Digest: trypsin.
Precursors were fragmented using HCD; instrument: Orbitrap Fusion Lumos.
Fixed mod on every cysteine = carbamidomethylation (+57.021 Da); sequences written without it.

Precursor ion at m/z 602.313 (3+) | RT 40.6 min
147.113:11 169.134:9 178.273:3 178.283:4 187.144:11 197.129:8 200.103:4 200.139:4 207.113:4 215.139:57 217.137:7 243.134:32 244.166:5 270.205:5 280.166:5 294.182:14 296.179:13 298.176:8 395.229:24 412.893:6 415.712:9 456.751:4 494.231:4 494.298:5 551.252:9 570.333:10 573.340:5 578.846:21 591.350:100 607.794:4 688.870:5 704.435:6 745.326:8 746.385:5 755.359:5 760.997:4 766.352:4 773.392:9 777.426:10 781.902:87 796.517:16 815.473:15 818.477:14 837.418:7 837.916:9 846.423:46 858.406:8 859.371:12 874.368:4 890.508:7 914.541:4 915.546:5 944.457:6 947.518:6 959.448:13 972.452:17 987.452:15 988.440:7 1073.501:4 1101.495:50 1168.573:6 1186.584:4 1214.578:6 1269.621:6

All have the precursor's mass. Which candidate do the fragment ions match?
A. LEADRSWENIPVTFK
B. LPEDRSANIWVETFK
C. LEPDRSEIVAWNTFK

A. Per candidate, the matched b and y ions number 21 for A, 4 for B and 6 for C.

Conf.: high
Interpreted peaks:
y5: 591.35
y13^2: 781.90
a2: 215.14
b9: 1101.50
y14^2: 846.42
b2: 243.13
y3: 395.23
b8: 987.45
y2: 294.18
y7: 818.48
y5^2: 296.18
y1: 147.11
internal-PV-28: 169.13
y13-17^2: 773.39
b9^2: 551.25
y14-17^2: 837.92
internal-PVT: 298.18
b7: 858.41
internal-PV: 197.13
y14-18^2: 837.42
b10: 1214.58
y6: 704.44
y8: 947.52
y11^2: 688.87
internal-PVT-18: 280.17
y4: 494.30
y5-18: 573.34
y12^2: 746.39
b8^2: 494.23
a10: 1186.58
a9: 1073.50
b10^2: 607.79